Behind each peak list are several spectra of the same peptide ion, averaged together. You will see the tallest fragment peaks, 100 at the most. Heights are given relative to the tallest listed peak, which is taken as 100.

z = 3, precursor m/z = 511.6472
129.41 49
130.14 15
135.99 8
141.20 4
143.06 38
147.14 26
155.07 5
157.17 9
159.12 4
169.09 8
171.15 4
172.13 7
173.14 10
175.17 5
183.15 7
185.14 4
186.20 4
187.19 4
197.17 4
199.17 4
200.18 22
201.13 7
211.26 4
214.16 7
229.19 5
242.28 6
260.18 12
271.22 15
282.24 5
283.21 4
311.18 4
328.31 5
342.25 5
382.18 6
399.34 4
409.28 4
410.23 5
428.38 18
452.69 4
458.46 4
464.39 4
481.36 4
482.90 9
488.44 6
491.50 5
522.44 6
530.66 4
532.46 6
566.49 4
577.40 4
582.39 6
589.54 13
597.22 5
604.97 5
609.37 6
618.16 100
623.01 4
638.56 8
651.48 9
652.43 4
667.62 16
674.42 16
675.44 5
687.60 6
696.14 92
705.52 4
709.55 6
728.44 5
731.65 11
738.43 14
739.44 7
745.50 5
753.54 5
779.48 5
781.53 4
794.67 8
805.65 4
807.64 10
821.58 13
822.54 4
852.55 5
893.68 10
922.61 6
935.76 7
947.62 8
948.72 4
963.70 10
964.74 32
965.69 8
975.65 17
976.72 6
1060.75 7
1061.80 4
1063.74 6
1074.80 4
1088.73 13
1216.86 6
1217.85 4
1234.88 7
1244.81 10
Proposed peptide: AAGVGNVAVRPLPALK
Posterior probability: 0.99
Not ruled out: none
Formula: C69H121N21O18; Calculated monoisotopic mass: 1531.9198 Da; Matched intensity: 52%
Peak assignments:
130.14	y1-NH3
143.06	b2
147.14	y1
200.18	b3
242.28	y2-H2O
260.18	y2
271.22	a4 or y5 2+
428.38	y4
482.90	y9 2+
532.46	y10 2+
589.54	y11 2+
618.16	y12 2+
638.56	y6
667.62	y13 2+
696.14	y14 2+
731.65	y15 2+
794.67	y7
893.68	y8
964.74	y9
965.69	y9 isotope
975.65	b11-NH3
976.72	b11-NH3 isotope
1063.74	y10
1088.73	b12-NH3
1234.88	y12

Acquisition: The origin of the sample is Zea mays. Fragmentation was done with HCD. Expect fragment mass errors of up to 0.5 m/z.